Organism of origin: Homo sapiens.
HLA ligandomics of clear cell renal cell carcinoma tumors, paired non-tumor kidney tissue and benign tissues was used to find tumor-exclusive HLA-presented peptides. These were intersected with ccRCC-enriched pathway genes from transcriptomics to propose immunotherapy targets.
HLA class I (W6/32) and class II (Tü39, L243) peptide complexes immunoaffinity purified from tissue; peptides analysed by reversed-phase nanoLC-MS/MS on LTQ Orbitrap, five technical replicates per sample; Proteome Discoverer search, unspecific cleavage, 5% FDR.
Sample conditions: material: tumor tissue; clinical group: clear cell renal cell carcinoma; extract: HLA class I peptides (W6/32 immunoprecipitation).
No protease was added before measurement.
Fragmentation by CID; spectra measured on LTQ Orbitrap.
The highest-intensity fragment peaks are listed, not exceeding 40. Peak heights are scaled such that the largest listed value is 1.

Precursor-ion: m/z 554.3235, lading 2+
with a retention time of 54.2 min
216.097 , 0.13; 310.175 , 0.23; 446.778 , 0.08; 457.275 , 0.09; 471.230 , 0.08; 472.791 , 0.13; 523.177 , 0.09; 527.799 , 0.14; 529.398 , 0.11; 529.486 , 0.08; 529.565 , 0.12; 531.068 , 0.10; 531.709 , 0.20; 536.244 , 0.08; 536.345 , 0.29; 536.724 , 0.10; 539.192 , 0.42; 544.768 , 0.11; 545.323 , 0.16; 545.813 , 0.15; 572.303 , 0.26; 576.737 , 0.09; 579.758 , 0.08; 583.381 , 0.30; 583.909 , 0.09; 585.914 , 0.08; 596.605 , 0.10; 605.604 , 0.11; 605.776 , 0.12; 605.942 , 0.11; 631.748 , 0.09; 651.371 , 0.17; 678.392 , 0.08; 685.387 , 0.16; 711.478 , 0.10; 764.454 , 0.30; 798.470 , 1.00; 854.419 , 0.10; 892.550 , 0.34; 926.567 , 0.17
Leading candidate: SQKLDLLKY, probability 99%
Chemical formula: C51H86N12O15 | Calculated mass: 1106.6336 Da | Share of listed intensity explained: 52% | Cleavages seen: 7 of 8 | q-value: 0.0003 | Organism: Homo sapiens | Neutral mass: 1106.632 Da
Labelled peaks: b2 (216.10), y2 (310.18), y7²⁺ (446.78), b4 (457.28), y4 (536.35), parent-H2O²⁺ (545.32), parent-NH3²⁺ (545.81), b5 (572.30), y5 (651.37), b6 (685.39), y6 (764.45), b7 (798.47), y7 (892.55), b8 (926.57)